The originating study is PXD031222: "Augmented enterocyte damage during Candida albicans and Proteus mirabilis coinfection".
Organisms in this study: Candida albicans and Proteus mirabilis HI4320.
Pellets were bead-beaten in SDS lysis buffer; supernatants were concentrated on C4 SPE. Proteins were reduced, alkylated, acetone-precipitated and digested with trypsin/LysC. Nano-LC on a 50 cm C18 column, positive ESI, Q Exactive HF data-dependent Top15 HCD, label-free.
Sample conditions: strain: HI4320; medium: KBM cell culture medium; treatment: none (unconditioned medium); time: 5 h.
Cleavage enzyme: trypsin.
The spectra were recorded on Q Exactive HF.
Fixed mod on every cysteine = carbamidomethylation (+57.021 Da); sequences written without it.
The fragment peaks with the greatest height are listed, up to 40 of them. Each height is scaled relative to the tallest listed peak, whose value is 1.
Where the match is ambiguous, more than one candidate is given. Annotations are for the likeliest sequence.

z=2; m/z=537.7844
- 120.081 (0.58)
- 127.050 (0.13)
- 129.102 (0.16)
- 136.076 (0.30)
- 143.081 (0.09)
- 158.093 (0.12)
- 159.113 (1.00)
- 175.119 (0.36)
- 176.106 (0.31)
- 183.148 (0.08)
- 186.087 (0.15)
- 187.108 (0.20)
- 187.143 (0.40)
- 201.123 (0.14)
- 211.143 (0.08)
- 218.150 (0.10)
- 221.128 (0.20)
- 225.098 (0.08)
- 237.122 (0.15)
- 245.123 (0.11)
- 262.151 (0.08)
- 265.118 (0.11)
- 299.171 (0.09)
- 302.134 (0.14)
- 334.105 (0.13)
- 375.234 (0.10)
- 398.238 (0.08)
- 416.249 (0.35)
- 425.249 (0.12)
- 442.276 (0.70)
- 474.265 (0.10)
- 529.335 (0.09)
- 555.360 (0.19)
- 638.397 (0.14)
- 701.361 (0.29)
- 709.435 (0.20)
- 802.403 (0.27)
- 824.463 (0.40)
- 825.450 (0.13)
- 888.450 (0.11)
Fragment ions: y1 (175.119) | y4 (442.276) | y5 (555.360) | y8 (888.450) | b2 (187.108) | b3 (302.134) | y1-NH3 (158.093) | y4-NH3 (425.249) | y6-CH4SO (638.397) | y7-CH4SO (709.435) | y8-CH4SO (824.463) | a2 (159.113) | DAM(ox) internal (334.105)
Proposed peptide: SVDAM(ox)IPIGR (firm, 99%)
Modified residues: oxidation on M5 | Formula: C45H79N13O15S | Monoisotopic mass: 1073.5539 Da | Error: +0.3 ppm | Explained intensity: 44% | Organism: Proteus mirabilis